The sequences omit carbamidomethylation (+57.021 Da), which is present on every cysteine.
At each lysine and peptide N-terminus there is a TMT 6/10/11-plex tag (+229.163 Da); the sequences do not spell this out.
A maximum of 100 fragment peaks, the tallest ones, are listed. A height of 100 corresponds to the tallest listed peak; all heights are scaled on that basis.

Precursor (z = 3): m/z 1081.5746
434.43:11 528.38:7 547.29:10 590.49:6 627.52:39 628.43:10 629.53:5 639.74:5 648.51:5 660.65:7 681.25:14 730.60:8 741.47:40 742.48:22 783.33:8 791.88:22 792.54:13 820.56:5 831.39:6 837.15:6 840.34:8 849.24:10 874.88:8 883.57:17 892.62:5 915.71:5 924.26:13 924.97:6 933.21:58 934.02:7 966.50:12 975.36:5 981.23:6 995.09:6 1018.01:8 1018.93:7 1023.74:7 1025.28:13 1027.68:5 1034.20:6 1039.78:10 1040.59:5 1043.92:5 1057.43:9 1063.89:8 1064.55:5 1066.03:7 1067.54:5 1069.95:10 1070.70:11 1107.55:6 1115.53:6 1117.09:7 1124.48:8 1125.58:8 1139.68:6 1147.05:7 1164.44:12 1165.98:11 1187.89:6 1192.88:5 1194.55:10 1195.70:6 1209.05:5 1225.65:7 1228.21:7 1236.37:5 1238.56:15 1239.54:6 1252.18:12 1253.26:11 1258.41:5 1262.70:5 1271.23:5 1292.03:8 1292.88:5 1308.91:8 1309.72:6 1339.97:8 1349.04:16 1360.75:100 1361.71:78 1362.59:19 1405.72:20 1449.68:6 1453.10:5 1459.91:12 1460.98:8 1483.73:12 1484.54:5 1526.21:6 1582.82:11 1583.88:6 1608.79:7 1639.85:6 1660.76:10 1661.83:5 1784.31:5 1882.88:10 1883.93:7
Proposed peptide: NLAVNPQGGNTGMVGGSVPVFDEIILSTAR (99%)
Mods: only the fixed ones; Monoisotopic mass: 3241.6968 Da; Precursor error: +1.6 ppm; Bonds covered: 14 of 29; Source protein: D-2-hydroxyglutarate dehydrogenase, mitochondrial (D2HGDH, Q8N465); Protein positions: 123-152; Taxon: Homo sapiens; Measured neutral mass: 3241.702 Da; Residues whose order the peaks leave open: N1-A3, P6-Q7, G8-N10, T11-M13, P19-I24, S27-R30
Annotation:
* 434.43 = y4
* 547.29 = y5
* 1360.75 = y12
* 1459.91 = y13
* 730.60 = y13++
* 1660.76 = y16
* 1025.28 = y20++
* 1308.91 = y26++
* 528.38 = b3
* 627.52 = b4
* 741.47 = b5
* 966.50 = b7
* 1194.55 = b10
* 1483.73 = b13
* 1582.82 = b14
* 791.88 = b14++
* 1639.85 = b15
* 849.24 = b16++
* 892.62 = b17++
* 1882.88 = b18
* 1292.03 = b24++
* 1405.72 = b26++
* 883.57 = b17-H2O++
* 933.21 = b18-H2O++
* 1349.04 = b25++ or y27-H2O++
* 628.43 = b4 isotope
* 742.48 = b5 isotope
* 1195.70 = b10 isotope
* 1361.71 = y12 isotope
* 1460.98 = y13 isotope
* 1484.54 = b13 isotope
* 1583.88 = b14 isotope
* 1661.83 = y16 isotope
* 1883.93 = b18 isotope

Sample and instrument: In terms of species, the sample is from Homo sapiens. The enzyme used for digestion was trypsin. Acquired on Orbitrap Fusion Lumos with CID. Fragments were measured at unit resolution, so match them within 0.5 m/z.